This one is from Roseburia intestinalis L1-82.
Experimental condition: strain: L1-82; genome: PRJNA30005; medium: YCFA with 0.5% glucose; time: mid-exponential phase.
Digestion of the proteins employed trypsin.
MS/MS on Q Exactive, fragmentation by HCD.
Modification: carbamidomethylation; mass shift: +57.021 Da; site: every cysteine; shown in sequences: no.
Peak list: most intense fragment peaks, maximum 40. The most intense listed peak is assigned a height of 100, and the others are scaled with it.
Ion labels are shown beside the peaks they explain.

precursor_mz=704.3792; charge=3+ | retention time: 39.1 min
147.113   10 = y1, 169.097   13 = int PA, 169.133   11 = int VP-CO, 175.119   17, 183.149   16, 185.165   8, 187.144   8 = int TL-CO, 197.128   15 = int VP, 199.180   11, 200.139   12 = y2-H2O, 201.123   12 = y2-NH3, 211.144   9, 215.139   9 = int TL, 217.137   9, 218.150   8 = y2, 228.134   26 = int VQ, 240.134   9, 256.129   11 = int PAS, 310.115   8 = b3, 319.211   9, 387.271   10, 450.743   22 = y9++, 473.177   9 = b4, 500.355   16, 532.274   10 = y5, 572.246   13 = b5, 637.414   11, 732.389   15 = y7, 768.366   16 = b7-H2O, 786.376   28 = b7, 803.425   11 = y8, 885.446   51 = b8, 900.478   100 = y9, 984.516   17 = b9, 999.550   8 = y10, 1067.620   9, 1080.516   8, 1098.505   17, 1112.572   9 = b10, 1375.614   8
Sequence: GDHYVTLVVQVPASLNAEAK [99%]
Elemental formula: C94H151N25O30 | Intensity explained: 73% | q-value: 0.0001 | Protein match: Chaperone protein DnaJ (dnaJ, C7GAI3) | Protein's organism: Roseburia intestinalis | Measured neutral mass: 2110.116 Da | Residues the ladder does not order: G1-H3, T6-L7, S14-L15, N16-E18